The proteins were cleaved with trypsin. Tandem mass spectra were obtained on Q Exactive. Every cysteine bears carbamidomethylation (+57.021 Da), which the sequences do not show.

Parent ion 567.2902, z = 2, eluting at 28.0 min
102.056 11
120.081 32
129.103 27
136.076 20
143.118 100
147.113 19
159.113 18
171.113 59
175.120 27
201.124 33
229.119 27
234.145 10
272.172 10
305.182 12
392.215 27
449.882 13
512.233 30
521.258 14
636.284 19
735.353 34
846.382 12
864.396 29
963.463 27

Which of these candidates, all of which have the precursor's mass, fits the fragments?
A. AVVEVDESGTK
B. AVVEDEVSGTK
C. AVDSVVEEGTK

A, AVVEVDESGTK.

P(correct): 0.99
Assignments:
- imm. E, 102.056
- y(1)-H2O, 129.103
- a(2), 143.118
- y(1), 147.113
- b(2), 171.113
- internal-VE-CO, 201.124
- internal-VE, 229.119
- y(3), 305.182
- y(4), 392.215
- y(5), 521.258
- y(6), 636.284
- y(7), 735.353
- y(8)-H2O, 846.382
- y(8), 864.396
- y(9), 963.463